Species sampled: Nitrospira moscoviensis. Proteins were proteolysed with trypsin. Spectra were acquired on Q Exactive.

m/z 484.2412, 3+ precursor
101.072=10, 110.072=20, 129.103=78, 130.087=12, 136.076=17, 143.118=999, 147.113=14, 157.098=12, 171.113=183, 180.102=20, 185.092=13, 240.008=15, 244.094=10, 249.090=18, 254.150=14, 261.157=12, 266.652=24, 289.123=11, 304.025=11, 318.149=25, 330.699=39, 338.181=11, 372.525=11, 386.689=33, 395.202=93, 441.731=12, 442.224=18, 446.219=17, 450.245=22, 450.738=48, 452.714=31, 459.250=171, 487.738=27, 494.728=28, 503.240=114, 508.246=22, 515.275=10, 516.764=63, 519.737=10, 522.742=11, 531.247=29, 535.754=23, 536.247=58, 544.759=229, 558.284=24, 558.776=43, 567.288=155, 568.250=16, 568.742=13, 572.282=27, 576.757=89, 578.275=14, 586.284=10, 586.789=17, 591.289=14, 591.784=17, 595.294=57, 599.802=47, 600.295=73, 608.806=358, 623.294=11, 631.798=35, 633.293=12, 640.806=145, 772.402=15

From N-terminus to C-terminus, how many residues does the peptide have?
It contains 12 residues.

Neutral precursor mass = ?
1449.702 Da = 3 × (m/z − 1.00728).

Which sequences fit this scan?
{"GIM(ox)TDQESRRNK": "99%"}

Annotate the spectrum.
101.07 → immonium Q
129.10 → y1-H2O
130.09 → y1-NH3
143.12 → a2
147.11 → y1
171.11 → b2
244.09 → internal DQ
249.09 → internal M(ox)T
254.15 → b3-CH4SO
261.16 → y2
318.15 → b3
330.70 → y5^2+
450.25 → y7-H2O^2+
450.74 → y7-NH3^2+
459.25 → y7^2+
508.25 → y8-NH3^2+
516.76 → y8^2+
558.28 → y9-H2O^2+
558.78 → y9-NH3^2+
567.29 → y9^2+
608.81 → y10-CH4SO^2+
631.80 → y10-H2O^2+
640.81 → y10^2+
772.40 → y6-NH3